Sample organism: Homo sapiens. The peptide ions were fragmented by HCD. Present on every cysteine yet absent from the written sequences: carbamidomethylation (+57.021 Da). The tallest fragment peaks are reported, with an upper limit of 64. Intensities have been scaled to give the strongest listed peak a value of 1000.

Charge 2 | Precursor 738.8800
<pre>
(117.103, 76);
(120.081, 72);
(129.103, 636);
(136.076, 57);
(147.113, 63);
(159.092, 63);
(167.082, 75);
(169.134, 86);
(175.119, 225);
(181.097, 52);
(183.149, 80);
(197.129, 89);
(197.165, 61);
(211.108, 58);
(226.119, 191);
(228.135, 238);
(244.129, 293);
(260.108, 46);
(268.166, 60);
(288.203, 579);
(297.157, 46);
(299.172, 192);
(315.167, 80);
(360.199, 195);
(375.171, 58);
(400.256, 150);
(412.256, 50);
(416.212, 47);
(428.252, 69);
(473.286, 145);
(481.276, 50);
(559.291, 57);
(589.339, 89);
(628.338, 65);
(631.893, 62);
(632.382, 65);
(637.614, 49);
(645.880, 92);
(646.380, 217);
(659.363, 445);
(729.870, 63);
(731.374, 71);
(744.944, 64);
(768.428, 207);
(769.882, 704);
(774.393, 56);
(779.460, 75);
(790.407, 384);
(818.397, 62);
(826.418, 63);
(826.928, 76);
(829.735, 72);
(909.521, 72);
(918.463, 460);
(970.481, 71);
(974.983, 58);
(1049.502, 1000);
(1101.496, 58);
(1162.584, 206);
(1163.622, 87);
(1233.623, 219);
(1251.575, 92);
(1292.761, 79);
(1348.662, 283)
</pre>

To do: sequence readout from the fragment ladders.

Precursor m/z = 738.8800, charge = 2+, neutral mass = 1475.745 Da.

Starting from water plus a proton (19.018), the y series reads from the C-terminus:
y1 175.119: +156.101 = R
y3 360.199: +185.080 = perhaps A + N, or G + Q (order unknown)
y4 473.286: +113.087 = L/I
y5 659.363: +186.077 = W
y6 790.407: +131.044 = M
y7 918.463: +128.056 = Q
y8 1049.502: +131.039 = M
y9 1162.584: +113.082 = L/I
y10 1233.623: +71.039 = A
y11 1348.662: +115.039 = D
From the end of the y ladder to the whole peptide (MH+): 128.09 = K

Here is the b series, read from the N-terminus and starting from a proton (1.007):
b2 244.129: +243.122 = perhaps D + K, or R + S (order unknown)
b3 315.167: +71.038 = A
b4 428.252: +113.085 = L/I
b5 559.291: +131.039 = M
b7 818.397: +259.106 = perhaps C(+57.02) + V, or M + Q (order unknown)

These steps get as far as KDALMQMWL<185.080>R, leaving the gaps open. Leu and Ile weigh the same, so both are written L.

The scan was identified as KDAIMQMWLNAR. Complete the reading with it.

Gap 185.080 -> NA (185.080)
The whole peptide comes to 1475.738 Da, against 1475.745 measured.

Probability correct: 99%
What each peak is:
y1: 175.12
y3: 360.20
y4: 473.29
y5: 659.36
y6: 790.41
y7: 918.46
y8: 1049.50
y9: 1162.58
y10: 1233.62
y11: 1348.66
b2: 244.13
b3: 315.17
b4: 428.25
b5: 559.29
b7: 818.40
b2-H2O: 226.12
b3-H2O: 297.16
a4: 400.26
p-H2O++: 729.87
internal LN: 228.14
internal MQ: 260.11
internal LNA: 299.17
immonium W: 159.09